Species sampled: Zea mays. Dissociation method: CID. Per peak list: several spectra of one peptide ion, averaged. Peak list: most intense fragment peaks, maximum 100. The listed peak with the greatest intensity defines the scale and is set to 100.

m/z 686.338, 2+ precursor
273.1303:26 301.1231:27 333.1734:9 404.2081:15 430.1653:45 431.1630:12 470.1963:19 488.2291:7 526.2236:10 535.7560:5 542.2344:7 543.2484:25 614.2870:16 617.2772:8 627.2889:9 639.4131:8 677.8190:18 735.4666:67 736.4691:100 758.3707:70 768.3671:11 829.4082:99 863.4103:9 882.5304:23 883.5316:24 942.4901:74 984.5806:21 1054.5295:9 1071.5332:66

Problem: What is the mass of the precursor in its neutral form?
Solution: 1370.661 Da, the result of (m/z minus 1.00728) times 2.

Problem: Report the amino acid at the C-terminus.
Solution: The residue is lysine (K).

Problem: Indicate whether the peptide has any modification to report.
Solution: No reportable modification.

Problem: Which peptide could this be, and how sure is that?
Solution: {"NWELAAPWADAK": "high, 98%"}

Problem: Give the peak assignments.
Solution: 273.13 a2 | 301.12 b2 | 333.17 y3 | 404.21 y4 | 430.17 b3 | 431.16 b3 isotope | 470.20 PWAD internal | 526.22 b4-NH3 | 543.25 b4 | 614.29 b5 | 677.82 prec-NH3++ | 758.37 y7 | 829.41 y8 | 942.49 y9 | 1071.53 y10

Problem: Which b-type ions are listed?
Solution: b2, b3, b4 and b5.

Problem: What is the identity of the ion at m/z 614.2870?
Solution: The signal at m/z 614.2870 is annotated b5: the first 5 residues (NWELA), charge 1+.